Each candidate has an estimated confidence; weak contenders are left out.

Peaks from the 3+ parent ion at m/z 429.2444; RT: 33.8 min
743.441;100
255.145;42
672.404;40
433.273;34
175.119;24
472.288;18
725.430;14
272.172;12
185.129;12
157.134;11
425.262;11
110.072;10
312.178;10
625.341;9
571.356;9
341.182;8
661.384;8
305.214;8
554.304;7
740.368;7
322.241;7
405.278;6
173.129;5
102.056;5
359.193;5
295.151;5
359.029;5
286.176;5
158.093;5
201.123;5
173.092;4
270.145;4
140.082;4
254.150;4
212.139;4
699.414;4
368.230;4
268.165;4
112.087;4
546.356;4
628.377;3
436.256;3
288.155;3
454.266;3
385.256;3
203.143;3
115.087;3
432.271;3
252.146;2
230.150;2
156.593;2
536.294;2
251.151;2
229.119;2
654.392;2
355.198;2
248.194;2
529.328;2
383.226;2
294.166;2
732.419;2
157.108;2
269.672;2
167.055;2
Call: [TMTpro]-QLDAEIHR [99%]
Modified residues: a TMTpro tag on the N-terminus | Elemental formula: C49[13C]7H93N15[15N]2O17 | Bonds covered: 7 of 7 | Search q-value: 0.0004 | Neutral mass: 1284.711 Da
Peak annotations: 102.056 (Imm-E), 110.072 (Imm-H), 112.087 (Imm-R-NH3), 156.593 (y2 2+), 157.108 (y1-H2O), 158.093 (y1-NH3), 175.119 (y1), 294.166 (y2-H2O), 295.151 (y2-NH3), 305.214 (whole tag), 312.178 (y2), 405.278 (a1), 425.262 (y3), 433.273 (b1), 529.328 (b2-NH3), 536.294 (y4-H2O), 546.356 (b2), 554.304 (y4), 625.341 (y5), 661.384 (b3), 732.419 (b4), 740.368 (y6)

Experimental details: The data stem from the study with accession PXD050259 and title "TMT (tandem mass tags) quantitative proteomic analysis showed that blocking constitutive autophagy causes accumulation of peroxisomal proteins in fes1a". Material from Arabidopsis thaliana was analysed. Conditions of this sample: material: seedlings; medium: MS solid medium. For digestion, trypsin was used. Fragmentation was carried out by HCD, with Q Exactive HF as the instrument.